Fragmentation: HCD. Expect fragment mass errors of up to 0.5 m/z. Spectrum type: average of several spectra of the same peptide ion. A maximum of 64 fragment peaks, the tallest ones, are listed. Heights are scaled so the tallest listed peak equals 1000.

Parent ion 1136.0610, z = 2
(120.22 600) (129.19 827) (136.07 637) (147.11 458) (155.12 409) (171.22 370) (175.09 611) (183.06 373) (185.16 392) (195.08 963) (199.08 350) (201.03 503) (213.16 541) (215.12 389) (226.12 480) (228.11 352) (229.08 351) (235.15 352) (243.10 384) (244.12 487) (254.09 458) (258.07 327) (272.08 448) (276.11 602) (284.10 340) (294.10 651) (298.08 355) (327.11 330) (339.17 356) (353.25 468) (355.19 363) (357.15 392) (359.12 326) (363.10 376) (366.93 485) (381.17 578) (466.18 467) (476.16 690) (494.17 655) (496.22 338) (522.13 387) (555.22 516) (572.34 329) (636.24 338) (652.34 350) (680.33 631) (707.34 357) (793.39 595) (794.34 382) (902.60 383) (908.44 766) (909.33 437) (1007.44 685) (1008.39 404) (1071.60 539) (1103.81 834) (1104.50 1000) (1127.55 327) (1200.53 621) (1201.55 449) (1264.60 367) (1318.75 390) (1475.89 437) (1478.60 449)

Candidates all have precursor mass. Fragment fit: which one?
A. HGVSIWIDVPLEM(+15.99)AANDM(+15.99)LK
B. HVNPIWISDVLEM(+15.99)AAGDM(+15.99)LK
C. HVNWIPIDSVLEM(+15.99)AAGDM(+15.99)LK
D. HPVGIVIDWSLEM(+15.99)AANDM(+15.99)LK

HGVSIWIDVPLEM(+15.99)AANDM(+15.99)LK, option A. Matched b and y fragment ions: 15 for A, 2 for B, 2 for C and 6 for D.

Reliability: almost certain, 99%
Peak labels: y1 at 147.11; y4 at 522.13; y5 at 636.24; y6 at 707.34; y11 at 1264.60; y13 at 1478.60; b2 at 195.08; b3 at 294.10; b4 at 381.17; b5 at 494.17; b6 at 680.33; b7 at 793.39; b8 at 908.44; b9 at 1007.44; b10 at 1104.50; b3-H2O at 276.11; b4-H2O at 363.10; b7 M+1 at 794.34; b8 M+1 at 909.33; b9 M+1 at 1008.39